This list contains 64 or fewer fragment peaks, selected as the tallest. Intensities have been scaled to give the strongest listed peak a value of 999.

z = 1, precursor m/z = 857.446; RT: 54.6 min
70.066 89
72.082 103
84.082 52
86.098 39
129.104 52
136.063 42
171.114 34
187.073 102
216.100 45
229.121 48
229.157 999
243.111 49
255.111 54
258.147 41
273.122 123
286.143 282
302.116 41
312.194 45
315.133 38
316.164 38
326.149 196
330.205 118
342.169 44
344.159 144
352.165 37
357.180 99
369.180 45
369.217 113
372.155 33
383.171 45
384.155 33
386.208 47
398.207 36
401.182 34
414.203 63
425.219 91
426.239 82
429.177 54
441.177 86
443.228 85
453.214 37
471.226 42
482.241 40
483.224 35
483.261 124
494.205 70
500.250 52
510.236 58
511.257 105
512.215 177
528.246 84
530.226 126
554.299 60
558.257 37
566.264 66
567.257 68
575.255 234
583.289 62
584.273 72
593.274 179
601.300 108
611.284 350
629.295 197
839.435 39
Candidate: GEVAGGGTPL [0.99]
Elemental formula: C36H60N10O14; Intensity explained: 60%; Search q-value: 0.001; Protein: Protein fem-1 homolog A (FEM1A, Q9BSK4); Position in protein: 36-45; Taxon: Homo sapiens; Precursor neutral mass: 856.439 Da
Identified fragments:
70.066 89 imm. P
72.082 103 imm. V
84.082 52 n/a
86.098 39 imm. L/I
129.104 52 n/a
136.063 42 n/a
171.114 34 VA internal
187.073 102 b2
216.100 45 GGT internal
229.121 48 EV internal
229.157 999 y2
243.111 49 AGGG internal
255.111 54 n/a
258.147 41 a3
273.122 123 GGGT internal
286.143 282 b3
302.116 41 n/a
312.194 45 y3-H2O
315.133 38 n/a
316.164 38 n/a
326.149 196 n/a
330.205 118 y3
342.169 44 n/a
344.159 144 n/a
352.165 37 n/a
357.180 99 b4
369.180 45 n/a
369.217 113 y4-H2O
372.155 33 n/a
383.171 45 n/a
384.155 33 n/a
386.208 47 a5
398.207 36 n/a
401.182 34 n/a
414.203 63 b5
425.219 91 n/a
426.239 82 y5-H2O
429.177 54 n/a
441.177 86 n/a
443.228 85 a6
453.214 37 b6-H2O
471.226 42 b6
482.241 40 n/a
483.224 35 n/a
483.261 124 y6-H2O
494.205 70 n/a
500.250 52 a7
510.236 58 b7-H2O
511.257 105 n/a
512.215 177 n/a
528.246 84 b7
530.226 126 n/a
554.299 60 y7-H2O
558.257 37 n/a
566.264 66 n/a
567.257 68 n/a
575.255 234 n/a
583.289 62 n/a
584.273 72 n/a
593.274 179 n/a
601.300 108 a8
611.284 350 b8-H2O
629.295 197 b8
839.435 39 p-H2O

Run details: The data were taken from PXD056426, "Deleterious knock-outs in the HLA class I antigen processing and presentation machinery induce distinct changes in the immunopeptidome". The sample was sourced from Homo sapiens. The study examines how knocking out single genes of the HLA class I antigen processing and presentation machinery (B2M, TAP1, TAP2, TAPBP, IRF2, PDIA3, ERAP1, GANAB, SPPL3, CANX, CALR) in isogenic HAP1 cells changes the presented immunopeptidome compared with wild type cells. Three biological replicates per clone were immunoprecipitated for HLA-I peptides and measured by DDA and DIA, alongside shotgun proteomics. These are peptides measured without any protease digest. Spectra from Q Exactive HF, fragmentation method HCD.